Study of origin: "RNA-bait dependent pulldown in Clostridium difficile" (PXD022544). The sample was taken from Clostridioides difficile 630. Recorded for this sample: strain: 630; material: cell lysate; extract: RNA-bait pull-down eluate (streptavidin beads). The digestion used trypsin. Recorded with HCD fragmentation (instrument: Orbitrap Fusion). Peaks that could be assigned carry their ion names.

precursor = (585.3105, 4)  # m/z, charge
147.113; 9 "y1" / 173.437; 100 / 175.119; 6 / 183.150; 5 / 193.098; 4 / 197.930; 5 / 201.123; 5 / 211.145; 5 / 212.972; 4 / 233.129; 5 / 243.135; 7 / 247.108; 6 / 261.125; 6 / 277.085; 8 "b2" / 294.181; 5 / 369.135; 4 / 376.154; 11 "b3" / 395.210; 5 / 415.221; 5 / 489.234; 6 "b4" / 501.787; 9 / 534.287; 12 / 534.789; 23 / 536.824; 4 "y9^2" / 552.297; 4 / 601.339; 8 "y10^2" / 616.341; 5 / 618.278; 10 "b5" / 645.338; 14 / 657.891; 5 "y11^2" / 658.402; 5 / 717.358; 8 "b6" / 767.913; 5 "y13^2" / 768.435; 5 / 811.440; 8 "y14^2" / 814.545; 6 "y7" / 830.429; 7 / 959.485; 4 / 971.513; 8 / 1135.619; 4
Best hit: M[Oxidation]EVIEVSGYIEEEKLNIAKK
Confidence: 0.99
Modifications: oxidation on M1
Calculated monoisotopic mass: 2337.2138 Da
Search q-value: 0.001
Source protein: Lon protease (lon, Q180E4)
Residues whose order the peaks leave open: M1-E2, G8-Y9, K14-K19